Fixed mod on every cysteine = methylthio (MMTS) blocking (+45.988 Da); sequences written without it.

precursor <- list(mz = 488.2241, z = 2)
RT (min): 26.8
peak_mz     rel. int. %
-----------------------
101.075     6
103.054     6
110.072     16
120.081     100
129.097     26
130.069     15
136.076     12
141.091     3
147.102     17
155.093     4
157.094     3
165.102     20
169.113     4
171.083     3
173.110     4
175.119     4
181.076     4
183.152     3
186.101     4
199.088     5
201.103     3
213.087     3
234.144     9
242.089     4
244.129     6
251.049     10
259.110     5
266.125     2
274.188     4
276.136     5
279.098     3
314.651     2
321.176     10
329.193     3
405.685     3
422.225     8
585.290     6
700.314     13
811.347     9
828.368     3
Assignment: FQDYTSSK
Est. probability: 0.99
Calculated monoisotopic mass: 974.4345 Da
Error: -0.9 ppm
Matched intensity: 50%
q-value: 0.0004
Source protein: Heterodisulfide reductase subunit B (JYC20_001555, A0AAN3U8C3)
Location: 242-249
Protein's organism: Campylobacter jejuni
Neutral mass: 974.434 Da
Peak labels: 120.081 (Imm-F) | 700.314 (y6+) | 136.076 (Imm-Y) | 321.176 (y3+) | 234.144 (y2+) | 811.347 (y7-NH3+) | 422.225 (y4+) | 585.290 (y5+) | 276.136 (b2+) | 259.110 (b2-NH3+) | 279.098 (internal DY) | 828.368 (y7+) | 405.685 (y7-H2O++)

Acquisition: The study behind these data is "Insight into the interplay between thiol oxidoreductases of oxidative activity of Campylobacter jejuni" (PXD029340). organism=Campylobacter jejuni subsp. jejuni 81116. Periplasmic extracts (TSE osmotic shock), TCA precipitation, TCEP reduction, MMTS blocking, trypsin digestion, Oasis SPE; nanoAcquity UPLC BEH C18 (160 min ACN gradient) coupled to Q Exactive; pooled samples also measured in three m/z ranges. Sample details: strain: 81116; genome: CP000814; material: cells; extract: periplasmic proteins (osmotic shock, TCA precipitation); medium: BHI with 5% fetal bovine serum; time: 16-18 h; setting: microaerobic, 37 °C. The peptides result from digestion with trypsin. MS/MS acquired on Q Exactive.